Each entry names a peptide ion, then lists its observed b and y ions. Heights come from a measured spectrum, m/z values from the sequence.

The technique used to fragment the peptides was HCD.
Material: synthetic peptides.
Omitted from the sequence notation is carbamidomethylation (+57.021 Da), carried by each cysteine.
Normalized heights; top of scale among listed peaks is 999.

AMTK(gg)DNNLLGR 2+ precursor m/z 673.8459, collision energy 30
175.1190 90 y1+
203.0849 220 b2+
232.1404 569 y2+
304.1326 70 b3+
345.2245 350 y3+
458.3085 140 y4+
522.2833 230 y8++
546.2704 60 b4+
572.3515 140 y5+
572.8071 859 y9++
638.3273 130 y10++
661.2974 40 b5+
686.3944 340 y6+
801.4213 999 y7+
889.3832 20 b7+
1002.4673 50 b8+
1043.5592 330 y8+
1115.5514 50 b9+
1144.6069 460 y9+

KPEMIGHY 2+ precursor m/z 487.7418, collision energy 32
182.0812 230 y1+
226.1550 160 b2+
319.1401 480 y2+
355.1976 40 b3+
376.1616 539 y3+
397.2049 200 b7++
423.6944 470 y7++
486.2381 40 b4+
489.2456 220 y4+
599.3221 60 b5+
620.2861 290 y5+
656.3436 490 b6+
749.3287 290 y6+
793.4025 90 b7+
846.3815 999 y7+

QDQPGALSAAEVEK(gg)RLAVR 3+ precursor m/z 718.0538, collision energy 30
175.1190 30 y1+
244.0928 110 b2+
372.1514 70 b3+
428.7774 20 y6++
542.8329 20 y8++
607.3542 10 y9++
642.8727 30 y10++
678.3913 60 y11++
721.9073 210 y12++
778.4493 200 y13++
813.9680 60 y14++
842.4786 180 y15++
891.0051 999 y16++
955.0343 130 y17++
1012.5478 50 y18++

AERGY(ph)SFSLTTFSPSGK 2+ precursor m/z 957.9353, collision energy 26
204.1343 110 y2+
388.2191 999 y4+
475.2511 529 y5+
622.3195 130 y6+
723.3672 270 y7+
824.4149 280 y8+
857.8954 549 y15++
1091.4558 90 b9+
1192.5034 130 b10+
1440.6195 220 b12+
1527.6516 120 b13+

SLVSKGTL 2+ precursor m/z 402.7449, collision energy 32
132.1019 80 y1+
201.1234 659 b2+
233.1496 30 y2+
290.1711 20 y3+
300.1918 20 b3+
302.6869 10 y6++
418.2660 500 y4+
505.2980 849 y5+
604.3665 999 y6+
673.3879 20 b7+
717.4505 20 y7+

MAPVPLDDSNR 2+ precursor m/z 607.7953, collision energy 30
175.1190 20 y1+
203.0849 70 b2+
300.1376 110 b3+
376.1939 40 y3+
399.2061 40 b4+
408.6960 450 y7++
458.2302 10 y8++
491.2209 40 y4+
506.7565 60 y9++
542.2751 30 y10++
606.2478 60 y5+
719.3318 40 y6+
816.3846 999 y7+
839.3968 10 b8+
915.4531 40 y8+
1012.5058 150 y9+
1083.5430 10 y10+

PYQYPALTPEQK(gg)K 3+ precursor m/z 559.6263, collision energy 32
147.1128 50 y1+
261.1234 80 b2+
372.2060 589 y5++
389.1819 290 b3+
389.2507 120 y2+
422.7298 70 y6++
517.3093 110 y3+
552.2453 350 b4+
646.3519 160 y4+
649.2980 40 b5+
720.3351 490 b6+
743.4046 999 y5+
833.4192 190 b7+
844.4523 140 y6+
934.4669 20 b8+
957.5364 30 y7+
1028.5735 10 y8+
1125.6262 10 y9+

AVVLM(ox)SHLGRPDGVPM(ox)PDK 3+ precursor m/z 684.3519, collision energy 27
147.1128 214 y1+
171.1128 767 b2+
270.1812 606 b3+
359.1925 357 y3+
383.2653 143 b4+
486.2288 53 y9++
530.3007 89 b5+
540.8028 446 b10++
564.2793 89 y10++
592.7900 535 y11++
603.2807 285 y5+
617.3327 107 b6+
646.8427 250 b12++
649.3321 357 y12++
717.8616 321 y13++
724.8876 178 b14++
754.3916 89 b7+
759.3705 267 y7+
761.3776 731 y14++
834.8953 963 y15++
846.9316 303 b16++
867.4757 196 b8+
891.4373 999 y16++
940.9715 856 y17++
952.9715 125 b18++
971.4503 161 y9+

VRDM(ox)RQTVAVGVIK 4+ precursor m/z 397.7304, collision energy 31
147.1128 410 y1+
208.6470 20 y4++
258.1812 40 y5++
260.1969 450 y2+
268.1378 10 b6+++
293.6998 10 y6++
301.8203 80 b7+++
337.6738 30 b5++
359.2653 70 y3+
371.2037 160 b3+
401.7031 140 b6++
416.2867 859 y4+
452.2269 619 b7++
501.7611 579 b8++
515.3552 210 y5+
537.2797 999 b9++
586.3923 250 y6+
586.8138 50 b10++
615.3246 60 b11++

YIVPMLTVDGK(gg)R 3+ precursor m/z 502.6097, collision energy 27
277.1547 629 b2+
344.6905 70 y5++
376.2231 150 b3+
474.2783 400 y3+
565.8030 999 y9++
589.3052 739 y4+
604.3163 130 b5+
615.3372 629 y10++
688.3737 490 y5+
717.4004 180 b6+
789.4213 450 y6+
818.4481 70 b7+
902.5054 290 y7+
1033.5459 110 y8+